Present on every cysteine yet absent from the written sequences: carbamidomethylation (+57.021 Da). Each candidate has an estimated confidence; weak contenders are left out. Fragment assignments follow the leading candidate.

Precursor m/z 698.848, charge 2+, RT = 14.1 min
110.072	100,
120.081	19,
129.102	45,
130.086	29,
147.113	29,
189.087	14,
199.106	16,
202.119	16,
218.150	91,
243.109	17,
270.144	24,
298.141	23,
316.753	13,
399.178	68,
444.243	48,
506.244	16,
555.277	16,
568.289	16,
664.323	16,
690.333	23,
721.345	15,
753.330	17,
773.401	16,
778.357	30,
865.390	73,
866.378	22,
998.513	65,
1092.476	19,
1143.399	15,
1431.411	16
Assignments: 147.113 is y1 +K, 218.150 is y2 +A, 444.243 is y4 +PE, 773.401 is y7 +EVT, 998.513 is y9 +PQ, 568.289 is y10++ +H, 399.178 is b3 +FNH, 753.330 is b6 +PQE, 129.102 is y1-H2O, 130.086 is y1-NH3, 690.333 is p-NH3++, 199.106 is int. TP, 298.141 is int. PEA, 555.277 is int. PQEVT, 110.072 is H immonium, 120.081 is F immonium
Rank 1: FNHPQEVTPEAK [99%]
Molecular formula: C62H93N17O20
Theoretical neutral mass: 1395.6783 Da
Explained intensity: 67%
Bond coverage: 7 of 11
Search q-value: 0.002
Neutral mass: 1395.681 Da
Specificity: one end was not made by the enzyme

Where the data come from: Proteins were cut into peptides with trypsin. Fragmentation by HCD; spectra measured on Q Exactive HF.